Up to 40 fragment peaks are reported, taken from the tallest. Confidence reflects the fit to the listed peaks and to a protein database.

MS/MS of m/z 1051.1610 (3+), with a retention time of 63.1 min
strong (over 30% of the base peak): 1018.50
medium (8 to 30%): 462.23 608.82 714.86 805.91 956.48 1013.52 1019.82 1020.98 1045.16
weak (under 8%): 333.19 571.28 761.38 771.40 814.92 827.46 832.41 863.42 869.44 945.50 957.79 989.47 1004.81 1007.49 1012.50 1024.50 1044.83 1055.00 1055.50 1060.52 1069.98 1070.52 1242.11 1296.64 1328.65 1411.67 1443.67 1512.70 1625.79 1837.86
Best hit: GELRDTILDWEDS[+79.9663]LPDRDLALADEASR
Estimated confidence: secure
Molecular formula: C130H208N37O52P | Intensity explained: 80% | Bond coverage: 13 of 26 | From protein: NAD-dependent protein deacylase sirtuin-6 (SIRT6, Q8N6T7)
Peak assignments:
mz,ion
1018.50,parent-H3PO4³⁺
1013.52,b9
1020.98,y18-H3PO4²⁺
462.23,y4
608.82,y11²⁺
714.86,y13²⁺
1045.16,parent-H2O³⁺
805.91,y15-H3PO4²⁺
771.40,y14²⁺
1296.64,b23-H3PO4²⁺
945.50,y9
1443.67,b12
863.42,y16-H3PO4²⁺
1055.50,b18-H3PO4²⁺ iso1
1512.70,b13-H3PO4
333.19,y3
571.28,b5
1328.65,b11
1625.79,b14-H3PO4
1055.00,b18-H3PO4²⁺
1411.67,y13-NH3
1060.52,y10
832.41,y8
1242.11,y22-H3PO4²⁺
1837.86,b16-H3PO4
1069.98,y18²⁺
761.38,y7

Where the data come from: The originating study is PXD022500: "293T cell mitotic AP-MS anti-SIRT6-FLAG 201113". Organism(s): Homo sapiens. Digest: trypsin. The peptide ions were fragmented by HCD; the mass spectrometer was Q Exactive HF.